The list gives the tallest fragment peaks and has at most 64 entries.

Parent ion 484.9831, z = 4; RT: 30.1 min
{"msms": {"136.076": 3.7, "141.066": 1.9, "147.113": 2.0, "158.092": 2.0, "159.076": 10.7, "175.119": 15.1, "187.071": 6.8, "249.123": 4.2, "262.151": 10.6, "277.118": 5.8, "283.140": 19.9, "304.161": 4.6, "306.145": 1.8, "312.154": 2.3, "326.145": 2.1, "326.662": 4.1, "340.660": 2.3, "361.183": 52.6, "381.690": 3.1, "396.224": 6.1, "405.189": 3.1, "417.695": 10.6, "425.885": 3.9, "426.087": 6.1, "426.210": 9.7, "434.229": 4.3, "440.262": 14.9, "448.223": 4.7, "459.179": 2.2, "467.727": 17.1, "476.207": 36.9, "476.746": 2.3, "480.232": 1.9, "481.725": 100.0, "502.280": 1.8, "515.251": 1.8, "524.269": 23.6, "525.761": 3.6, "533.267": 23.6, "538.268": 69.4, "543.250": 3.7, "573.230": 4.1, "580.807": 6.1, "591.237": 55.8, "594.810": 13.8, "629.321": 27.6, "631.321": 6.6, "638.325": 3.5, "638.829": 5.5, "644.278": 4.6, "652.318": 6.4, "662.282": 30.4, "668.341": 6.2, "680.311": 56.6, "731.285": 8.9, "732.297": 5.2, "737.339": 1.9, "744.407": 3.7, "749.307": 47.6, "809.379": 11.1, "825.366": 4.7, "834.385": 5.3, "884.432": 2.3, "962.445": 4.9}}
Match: AEGREHPGQLLSADDGER
Chance of being right: 0.99
Modifications: none
Chemical formula: C78H125N27O31
From protein: Protein naked cuticle homolog 2 (NKD2, Q969F2)
Residues: 75-92
Neutral mass: 1935.903 Da
Order not fixed by the main ion series: A1-E5, P7-G8
Annotated peaks: 481.73 = b9^2+, 538.27 = b10^2+, 680.31 = b6, 591.24 = y5, 361.18 = y3, 749.31 = y7, 476.21 = y4, 629.32 = b12-18^2+, 283.14 = int. PGQ, 175.12 = y1, 594.81 = b11^2+, 159.08 = int. SA, 417.70 = b8^2+, 187.07 = int. EG, 652.32 = a6, 396.22 = int. PGQL, 638.83 = b12^2+ M+1, 834.39 = b8, 962.45 = b9, 304.16 = y2, 573.23 = y5-18, 425.89 = b12^3+, 543.25 = b5, 638.33 = b12^2+, 340.66 = b6^2+, 459.18 = y4-17, 158.09 = y1-17, 480.23 = int. GREH, 141.07 = int. SA-18

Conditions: Sample species: Homo sapiens. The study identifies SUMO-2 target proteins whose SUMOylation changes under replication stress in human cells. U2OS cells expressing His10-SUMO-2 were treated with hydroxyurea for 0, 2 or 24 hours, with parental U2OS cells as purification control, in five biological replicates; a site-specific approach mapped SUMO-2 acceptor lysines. Sample details: strain: U2OS; extract: His10-SUMO-2 conjugate purification (denaturing). Protein digestion was performed with trypsin. Dissociation method: HCD.